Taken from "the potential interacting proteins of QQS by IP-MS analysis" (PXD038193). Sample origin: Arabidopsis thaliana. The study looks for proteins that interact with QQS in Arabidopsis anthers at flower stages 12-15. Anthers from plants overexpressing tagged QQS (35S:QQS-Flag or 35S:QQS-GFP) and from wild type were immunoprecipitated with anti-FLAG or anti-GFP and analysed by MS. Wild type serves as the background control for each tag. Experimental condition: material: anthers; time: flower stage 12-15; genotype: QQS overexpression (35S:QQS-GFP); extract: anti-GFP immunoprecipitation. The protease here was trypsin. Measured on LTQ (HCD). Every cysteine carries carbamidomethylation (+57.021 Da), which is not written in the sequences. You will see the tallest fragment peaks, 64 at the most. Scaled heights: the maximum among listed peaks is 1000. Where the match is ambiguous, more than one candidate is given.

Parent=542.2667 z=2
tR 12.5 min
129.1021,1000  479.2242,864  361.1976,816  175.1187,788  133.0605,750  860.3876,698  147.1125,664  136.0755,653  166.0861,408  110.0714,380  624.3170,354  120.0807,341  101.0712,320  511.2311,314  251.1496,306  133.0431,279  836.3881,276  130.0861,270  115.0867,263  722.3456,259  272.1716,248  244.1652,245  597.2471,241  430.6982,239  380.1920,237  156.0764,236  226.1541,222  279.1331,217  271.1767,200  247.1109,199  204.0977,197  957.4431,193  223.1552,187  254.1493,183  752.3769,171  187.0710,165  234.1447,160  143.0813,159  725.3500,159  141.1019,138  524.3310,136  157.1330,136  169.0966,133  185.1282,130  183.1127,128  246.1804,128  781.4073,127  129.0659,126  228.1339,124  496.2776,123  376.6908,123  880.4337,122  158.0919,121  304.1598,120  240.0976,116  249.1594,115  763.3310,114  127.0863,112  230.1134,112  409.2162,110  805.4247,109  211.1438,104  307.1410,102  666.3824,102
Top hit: IHEMIQQAN
Conf.: 99%
Modifications: none | Monoisotopic mass: 1082.5179 Da | Error: +0.9 ppm | Backbone bonds with an ion: 7 of 8 | Termini: one end was not made by the enzyme
Labelled peaks: 101.0712 [imm Q], 110.0714 [imm H], 133.0605 [y1], 187.0710 [y2-NH3], 204.0977 [y2], 223.1552 [a2], 251.1496 [b2], 376.6908 [b6^2], 380.1920 [b3], 511.2311 [b4], 624.3170 [b5], 752.3769 [b6], 880.4337 [b7]